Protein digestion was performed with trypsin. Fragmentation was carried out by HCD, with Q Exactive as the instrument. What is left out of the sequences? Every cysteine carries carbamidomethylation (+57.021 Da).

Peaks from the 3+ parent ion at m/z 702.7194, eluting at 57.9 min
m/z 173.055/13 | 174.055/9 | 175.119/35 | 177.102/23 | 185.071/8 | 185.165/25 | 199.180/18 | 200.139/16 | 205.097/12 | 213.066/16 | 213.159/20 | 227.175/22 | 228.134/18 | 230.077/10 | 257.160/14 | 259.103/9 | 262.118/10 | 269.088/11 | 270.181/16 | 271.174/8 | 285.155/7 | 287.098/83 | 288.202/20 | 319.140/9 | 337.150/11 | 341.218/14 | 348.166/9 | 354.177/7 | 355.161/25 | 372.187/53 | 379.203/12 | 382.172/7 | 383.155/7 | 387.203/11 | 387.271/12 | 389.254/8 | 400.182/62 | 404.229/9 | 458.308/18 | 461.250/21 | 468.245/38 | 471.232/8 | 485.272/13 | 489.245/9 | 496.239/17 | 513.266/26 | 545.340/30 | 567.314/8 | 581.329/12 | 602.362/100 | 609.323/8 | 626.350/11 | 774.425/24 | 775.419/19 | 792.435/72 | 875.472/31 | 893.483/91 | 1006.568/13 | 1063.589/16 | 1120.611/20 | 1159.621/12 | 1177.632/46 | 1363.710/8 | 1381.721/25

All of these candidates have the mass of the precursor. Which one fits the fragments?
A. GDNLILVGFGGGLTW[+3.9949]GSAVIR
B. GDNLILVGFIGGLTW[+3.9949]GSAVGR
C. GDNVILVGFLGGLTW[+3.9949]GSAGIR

A, that is, GDNLILVGFGGGLTW[+3.9949]GSAVIR. b and y ions matched to peaks: 18 for A, 8 for B and 4 for C.

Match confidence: probable, 90%
Ion assignments:
| m/z | ion |
|---|---|
| 173.055 | b2+ |
| 175.119 | y1+ |
| 177.102 | GF-CO internal |
| 185.165 | LV-CO internal |
| 199.180 | LI-CO internal |
| 200.139 | NL-CO internal |
| 205.097 | GF internal |
| 213.159 | LV internal |
| 227.175 | LI internal |
| 228.134 | NL internal |
| 230.077 | DN internal |
| 259.103 | a3+ |
| 262.118 | GFG internal |
| 269.088 | b3-H2O+ |
| 270.181 | LVG internal |
| 271.174 | y2-NH3+ |
| 285.155 | GGGL internal |
| 287.098 | b3+ |
| 288.202 | y2+ |
| 319.140 | GFGG internal |
| 341.218 | NLI internal |
| 372.187 | a4+ |
| 382.172 | b4-H2O+ |
| 383.155 | b4-NH3+ |
| 387.271 | y3+ |
| 400.182 | b4+ |
| 458.308 | y4+ |
| 485.272 | a5+ |
| 496.239 | b5-NH3+ |
| 513.266 | b5+ |
| 545.340 | y5+ |
| 602.362 | y6+ |
| 609.323 | b6-NH3+ |
| 626.350 | b6+ |
| 774.425 | y7-H2O+ |
| 792.435 | y7+ |
| 875.472 | y8-H2O+ |
| 893.483 | y8+ |
| 1006.568 | y9+ |
| 1063.589 | y10+ |
| 1120.611 | y11+ |
| 1159.621 | y12-H2O+ |
| 1177.632 | y12+ |
| 1363.710 | y14-H2O+ |
| 1381.721 | y14+ |